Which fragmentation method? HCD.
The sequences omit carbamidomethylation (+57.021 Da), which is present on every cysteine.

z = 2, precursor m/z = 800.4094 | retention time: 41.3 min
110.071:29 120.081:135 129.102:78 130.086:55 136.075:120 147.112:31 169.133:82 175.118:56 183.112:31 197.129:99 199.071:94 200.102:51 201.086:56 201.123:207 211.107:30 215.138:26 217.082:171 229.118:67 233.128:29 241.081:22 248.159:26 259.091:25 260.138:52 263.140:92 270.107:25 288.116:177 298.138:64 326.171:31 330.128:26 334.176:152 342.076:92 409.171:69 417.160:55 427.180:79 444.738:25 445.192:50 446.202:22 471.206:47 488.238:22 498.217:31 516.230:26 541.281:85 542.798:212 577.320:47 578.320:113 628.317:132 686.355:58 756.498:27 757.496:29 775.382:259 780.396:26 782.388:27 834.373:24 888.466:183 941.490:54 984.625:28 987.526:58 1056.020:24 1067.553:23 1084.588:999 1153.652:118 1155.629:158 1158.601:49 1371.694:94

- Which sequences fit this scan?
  {"EVSQ[+0.9840]APVIFSHSAAR": "near certain, 99%"}

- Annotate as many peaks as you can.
  110.07	imm. H
120.08	imm. F
169.13	PV-CO internal
175.12	y1
197.13	PV internal
199.07	SQ[+0.9840]-H2O internal
201.09	Q[+0.9840]A internal
201.12	a2
211.11	b2-H2O
217.08	SQ[+0.9840] internal
229.12	b2
270.11	SQ[+0.9840]A-H2O internal
288.12	SQ[+0.9840]A internal
298.14	b3-H2O
427.18	b4-H2O
444.74	y8(2+)
445.19	b4
488.24	a5
498.22	b5-H2O
516.23	b5
541.28	y5
542.80	y10(2+)
578.32	y11(2+)
628.32	y6
686.36	y13(2+)
775.38	y7
888.47	y8
987.53	y9
1067.55	y10-NH3
1084.59	y10
1155.63	y11
1371.69	y13

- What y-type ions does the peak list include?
  y1, y5, y6, y7, y8, y9, y10, y11 and y13.

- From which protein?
  Dipeptidase 2 (DPEP2, Q9H4A9), residues 272 to 286 (not unique: other genes encoding it, 1).

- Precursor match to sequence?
  Expected m/z 800.4099; deviation -0.6 ppm.

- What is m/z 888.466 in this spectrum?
  That peak, m/z 888.466, is y8: the last 8 residues (IFSHSAAR), charge 1+.